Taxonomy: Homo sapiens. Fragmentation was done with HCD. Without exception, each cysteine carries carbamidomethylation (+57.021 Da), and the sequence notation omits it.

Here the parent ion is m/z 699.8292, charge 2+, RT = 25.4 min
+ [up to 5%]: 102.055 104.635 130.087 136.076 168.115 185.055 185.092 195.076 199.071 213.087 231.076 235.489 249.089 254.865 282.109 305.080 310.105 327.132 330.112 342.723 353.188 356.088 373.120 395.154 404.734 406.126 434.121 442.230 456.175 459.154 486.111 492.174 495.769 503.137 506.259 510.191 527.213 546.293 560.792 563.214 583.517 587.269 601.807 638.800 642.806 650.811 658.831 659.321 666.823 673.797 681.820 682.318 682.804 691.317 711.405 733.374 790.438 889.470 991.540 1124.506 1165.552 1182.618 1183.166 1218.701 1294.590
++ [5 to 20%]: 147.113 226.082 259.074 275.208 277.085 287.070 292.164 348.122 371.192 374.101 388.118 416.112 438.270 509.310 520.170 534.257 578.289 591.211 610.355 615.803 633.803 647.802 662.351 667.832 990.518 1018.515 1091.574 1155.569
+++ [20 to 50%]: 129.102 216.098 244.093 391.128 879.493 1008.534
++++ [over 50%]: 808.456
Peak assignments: 102.055: imm E | 129.102: y(1)-H2O | 130.087: y(1)-NH3 | 136.076: imm Y | 147.113: y(1) | 216.098: a(2) | 226.082: b(2)-H2O | 244.093: b(2) | 249.089: internal EM[+15.9949]-CO | 259.074: internal EM[+15.9949]-H2O | 275.208: y(2) | 277.085: internal EM[+15.9949] | 292.164: internal YK | 327.132: b(3)-CH4SO | 330.112: internal M[+15.9949]EA-H2O | 348.122: internal M[+15.9949]EA | 371.192: internal APTT | 373.120: b(3)-H2O | 374.101: b(3)-NH3 | 388.118: internal EM[+15.9949]E-H2O | 391.128: b(3) | 404.734: y(7) 2+ | 406.126: internal EM[+15.9949]E | 438.270: y(3) | 456.175: b(4)-CH4SO | 492.174: a(4) | 495.769: y(9)-H2O 2+ | 509.310: y(4) | 520.170: b(4) | 527.213: b(5)-CH4SO | 534.257: internal PTTAY | 546.293: y(10)-CH4SO 2+ | 563.214: a(5) | 578.289: y(10) 2+ | 591.211: b(5) | 610.355: y(5) | 633.803: y(11)-H2O 2+ | 642.806: y(11) 2+ | 662.351: internal PTTAYK | 667.832: p-CH4SO 2+ | 691.317: p-NH3 2+ | 711.405: y(6) | 790.438: y(7)-H2O | 808.456: y(7) | 879.493: y(8) | 990.518: y(9)-H2O | 1008.534: y(9) | 1091.574: y(10)-CH4SO | 1155.569: y(10)
First choice: NEM[+15.9949]EAPTTAYKK (very high)
Mods: oxidation on M3
Elemental formula: C59H95N15O22S
Calculated monoisotopic mass: 1397.6497 Da
Intensity explained: 79%
Protein match: Hematopoietic lineage cell-specific protein (HCLS1, P14317)
Protein's organism: Homo sapiens
Measured neutral mass: 1397.644 Da
Order not shown by the fragments: none